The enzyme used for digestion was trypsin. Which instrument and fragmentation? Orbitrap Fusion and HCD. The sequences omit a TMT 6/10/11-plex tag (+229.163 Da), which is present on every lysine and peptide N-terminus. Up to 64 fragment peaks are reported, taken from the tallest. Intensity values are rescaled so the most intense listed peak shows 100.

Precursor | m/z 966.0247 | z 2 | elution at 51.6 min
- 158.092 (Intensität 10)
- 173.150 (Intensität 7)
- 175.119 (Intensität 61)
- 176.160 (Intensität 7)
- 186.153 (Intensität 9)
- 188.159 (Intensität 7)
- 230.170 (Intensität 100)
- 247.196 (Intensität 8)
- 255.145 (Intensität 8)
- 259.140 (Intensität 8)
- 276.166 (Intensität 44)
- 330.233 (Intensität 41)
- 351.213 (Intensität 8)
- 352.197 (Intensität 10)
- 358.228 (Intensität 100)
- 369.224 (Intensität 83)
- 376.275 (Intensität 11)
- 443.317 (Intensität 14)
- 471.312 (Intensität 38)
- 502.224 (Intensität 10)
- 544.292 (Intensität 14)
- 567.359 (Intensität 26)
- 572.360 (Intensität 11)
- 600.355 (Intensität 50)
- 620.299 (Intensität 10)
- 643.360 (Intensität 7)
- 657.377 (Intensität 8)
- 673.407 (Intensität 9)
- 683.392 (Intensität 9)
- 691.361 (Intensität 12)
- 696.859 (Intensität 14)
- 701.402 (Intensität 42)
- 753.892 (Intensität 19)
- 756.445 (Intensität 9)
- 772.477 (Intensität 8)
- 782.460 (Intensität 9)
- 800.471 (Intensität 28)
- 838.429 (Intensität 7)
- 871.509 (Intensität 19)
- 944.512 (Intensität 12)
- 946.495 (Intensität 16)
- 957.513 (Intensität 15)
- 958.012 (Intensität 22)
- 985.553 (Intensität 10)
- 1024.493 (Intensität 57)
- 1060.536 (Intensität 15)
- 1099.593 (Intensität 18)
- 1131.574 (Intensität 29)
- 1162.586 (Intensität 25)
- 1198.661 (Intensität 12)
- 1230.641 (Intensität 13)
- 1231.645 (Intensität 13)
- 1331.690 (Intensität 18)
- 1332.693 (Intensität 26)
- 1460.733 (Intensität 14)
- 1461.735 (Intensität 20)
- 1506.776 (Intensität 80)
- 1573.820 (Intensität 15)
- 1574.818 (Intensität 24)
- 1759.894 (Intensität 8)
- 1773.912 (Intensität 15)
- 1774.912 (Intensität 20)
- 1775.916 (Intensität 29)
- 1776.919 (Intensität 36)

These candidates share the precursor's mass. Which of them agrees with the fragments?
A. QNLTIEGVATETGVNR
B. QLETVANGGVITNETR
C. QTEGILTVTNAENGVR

B (QLETVANGGVITNETR). Count of matched b and y ions: 5 for A, 19 for B and 5 for C.

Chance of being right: 99%
Fragment assignments:
158.092: y1-NH3
175.119: y1
230.170: tag ion
259.140: y2-NH3
276.166: y2
330.233: a1
358.228: b1
443.317: a2
471.312: b2
502.224: y4-NH3
572.360: a3
600.355: b3
620.299: y5
673.407: a4
683.392: b4-H2O
701.402: b4
772.477: a5
782.460: b5-H2O
800.471: b5
871.509: b6
946.495: y9
957.513: parent-NH3(2+)
958.012: parent-NH3(2+) iso1
985.553: b7
1060.536: y10
1099.593: b9
1131.574: y11
1198.661: b10
1230.641: y12
1231.645: y12 iso1
1331.690: y13
1332.693: y13 iso1
1460.733: y14
1461.735: y14 iso1
1573.820: y15
1574.818: y15 iso1